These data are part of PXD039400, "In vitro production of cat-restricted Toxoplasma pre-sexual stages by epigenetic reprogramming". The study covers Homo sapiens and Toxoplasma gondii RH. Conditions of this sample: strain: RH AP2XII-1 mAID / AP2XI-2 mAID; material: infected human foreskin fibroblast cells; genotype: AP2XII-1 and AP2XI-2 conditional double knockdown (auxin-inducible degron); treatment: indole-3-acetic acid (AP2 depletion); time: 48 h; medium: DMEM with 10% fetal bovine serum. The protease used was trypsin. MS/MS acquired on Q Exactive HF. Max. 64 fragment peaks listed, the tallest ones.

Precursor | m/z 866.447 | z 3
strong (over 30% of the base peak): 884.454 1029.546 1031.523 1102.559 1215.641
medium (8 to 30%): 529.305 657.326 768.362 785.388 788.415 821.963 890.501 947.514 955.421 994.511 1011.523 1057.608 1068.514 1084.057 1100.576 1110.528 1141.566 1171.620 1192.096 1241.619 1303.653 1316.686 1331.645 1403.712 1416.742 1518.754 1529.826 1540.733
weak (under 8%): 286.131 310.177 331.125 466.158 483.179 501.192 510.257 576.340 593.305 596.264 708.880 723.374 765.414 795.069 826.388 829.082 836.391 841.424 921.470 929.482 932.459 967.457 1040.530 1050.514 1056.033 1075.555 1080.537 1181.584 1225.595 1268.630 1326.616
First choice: LTTDGTDNHLLLMDLRPDGITGTK (prob. 99%)
Modified residues: none | Elemental formula: C110H185N31O39S | Theoretical neutral mass: 2596.3167 Da | Explained intensity: 31% | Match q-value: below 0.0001 | Observed mass: 2596.319 Da | Residues the ladder does not order: L1-T2, G5-D7, M13-D14, L15-R16, P17-D18, G19-K24
Fragment annotation: 529.305 y_10²⁺ | 576.340 y_6 | 708.880 y_13²⁺ | 765.414 y_14²⁺ | 788.415 y_8 | 795.069 y_22³⁺ | 821.963 y_15²⁺ | 890.501 y_16²⁺ | 947.514 y_17²⁺ | 955.421 b_9 | 1057.608 y_10 | 1068.514 b_10 | 1075.555 y_20-NH3²⁺ | 1084.057 y_20²⁺ | 1141.566 y_21²⁺ | 1181.584 b_11 | 1192.096 y_22²⁺ | 1303.653 y_12 | 1416.742 y_13 | 1529.826 y_14 | 1540.733 b_14
Probable second peptide in the scan: TNDSTIAFVQFAEYK, 2+, precursor 867.42. Ions: 310.177 y_2 | 331.125 b_3 | 510.257 y_4 | 657.326 y_5 | 785.388 y_6 | 884.454 y_7 | 1031.523 y_8 | 1102.559 y_9 | 1215.641 y_10 | 1316.686 y_11 | 1403.712 y_12 | 1518.754 y_13